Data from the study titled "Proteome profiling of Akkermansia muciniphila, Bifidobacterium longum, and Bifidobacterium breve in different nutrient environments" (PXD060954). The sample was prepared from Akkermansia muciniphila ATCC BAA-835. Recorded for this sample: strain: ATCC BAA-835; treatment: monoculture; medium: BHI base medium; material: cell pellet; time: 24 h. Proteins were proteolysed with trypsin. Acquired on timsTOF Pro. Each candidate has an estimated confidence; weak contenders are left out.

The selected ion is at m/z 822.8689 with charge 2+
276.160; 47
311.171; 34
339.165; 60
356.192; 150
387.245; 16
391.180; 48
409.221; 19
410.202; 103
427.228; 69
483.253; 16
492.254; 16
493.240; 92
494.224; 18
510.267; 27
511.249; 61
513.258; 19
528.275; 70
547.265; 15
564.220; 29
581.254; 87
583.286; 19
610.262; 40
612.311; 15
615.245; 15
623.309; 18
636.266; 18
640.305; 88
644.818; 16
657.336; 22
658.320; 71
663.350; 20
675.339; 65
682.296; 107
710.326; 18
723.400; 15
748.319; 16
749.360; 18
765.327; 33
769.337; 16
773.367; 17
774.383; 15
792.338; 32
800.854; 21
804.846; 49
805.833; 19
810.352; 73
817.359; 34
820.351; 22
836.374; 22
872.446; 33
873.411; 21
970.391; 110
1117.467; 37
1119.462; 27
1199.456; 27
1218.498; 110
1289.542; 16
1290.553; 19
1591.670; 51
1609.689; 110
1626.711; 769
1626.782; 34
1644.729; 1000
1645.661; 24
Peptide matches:
- QNLATFC(+57.02)QTW(+3.99)DEK: 90%
Molecular formula: C70H105N19O25S
Mass error: -1.0 ppm
Share of listed intensity explained: 58%
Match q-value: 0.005
From protein: Glutamate decarboxylase (Amuc_0372, B2UN99)
Protein positions: 58-70
Protein's organism: Akkermansia muciniphila
Observed mass: 1643.723 Da
Order not fixed by the main ion series: Q1-L3, E12-K13
Marked peaks:
- y2 +EK, 276.16
- y3 +D, 391.18
- y4 +W(+3.99), 581.25
- y5 +T, 682.30
- y6 +Q, 810.35
- y7 +C(+57.02), 970.39
- y8 +F, 1117.47
- y9 +T, 1218.50
- y10 +A, 1289.54
- b3 +QNL, 356.19
- b4 +A, 427.23
- b5 +T, 528.28
- b6 +F, 675.34
- y4-NH3, 564.22
- y6-H2O, 792.34
- y10-H2O^2, 636.27
- b3-NH3, 339.17
- b4-H2O, 409.22
- b4-NH3, 410.20
- b5-H2O, 510.27
- b5-NH3, 511.25
- b6-H2O, 657.34
- b6-NH3, 658.32
- b7-H2O, 817.36
- prec, 1644.73
- y10 iso1, 1290.55